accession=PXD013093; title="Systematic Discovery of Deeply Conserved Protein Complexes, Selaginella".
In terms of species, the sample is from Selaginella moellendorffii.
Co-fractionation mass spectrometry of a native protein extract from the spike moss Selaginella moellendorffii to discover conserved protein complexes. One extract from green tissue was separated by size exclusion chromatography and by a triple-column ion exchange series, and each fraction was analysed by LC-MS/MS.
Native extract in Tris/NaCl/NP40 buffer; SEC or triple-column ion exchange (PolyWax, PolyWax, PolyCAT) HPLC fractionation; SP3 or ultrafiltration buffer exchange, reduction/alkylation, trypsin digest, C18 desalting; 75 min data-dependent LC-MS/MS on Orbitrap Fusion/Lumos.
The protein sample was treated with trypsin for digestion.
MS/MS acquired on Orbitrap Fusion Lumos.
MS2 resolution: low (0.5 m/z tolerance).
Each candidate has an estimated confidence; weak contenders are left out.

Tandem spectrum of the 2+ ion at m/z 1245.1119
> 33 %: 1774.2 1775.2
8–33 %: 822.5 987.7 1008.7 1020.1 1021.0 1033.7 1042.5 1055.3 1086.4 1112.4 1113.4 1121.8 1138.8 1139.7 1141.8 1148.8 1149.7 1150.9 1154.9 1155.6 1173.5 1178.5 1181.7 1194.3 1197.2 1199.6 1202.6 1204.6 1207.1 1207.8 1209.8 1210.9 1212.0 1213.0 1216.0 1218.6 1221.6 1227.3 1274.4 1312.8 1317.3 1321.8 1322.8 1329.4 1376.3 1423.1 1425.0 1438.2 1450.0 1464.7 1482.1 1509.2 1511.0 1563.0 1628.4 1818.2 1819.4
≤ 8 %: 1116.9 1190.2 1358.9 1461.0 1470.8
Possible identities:
#1 IESADSIPNLQSIIDASDGAM[+15.9949]VAR (90%)
Modifications: oxidation on M21 | Formula: C103H173N29O40S | Theoretical neutral mass: 2488.2115 Da | Precursor error: -0.9 ppm | Neutral mass: 2488.209 Da | Order not fixed by the main ion series: I1-D5, S6-I7, P8-N9, S12-I13, D15-A16, S17-R24
Interpreted peaks:
| m/z | ion |
|---|---|
| 822.5 | y8 |
| 987.7 | y19++ |
| 1008.7 | y10 |
| 1121.8 | y11 |
| 1321.8 | y13 |
| 1322.8 | y13 M+1 |
| 1450.0 | y14 |
| 1482.1 | b14 |
| 1563.0 | y15 |
| 1774.2 | y17 |
| 1775.2 | y17 M+1 |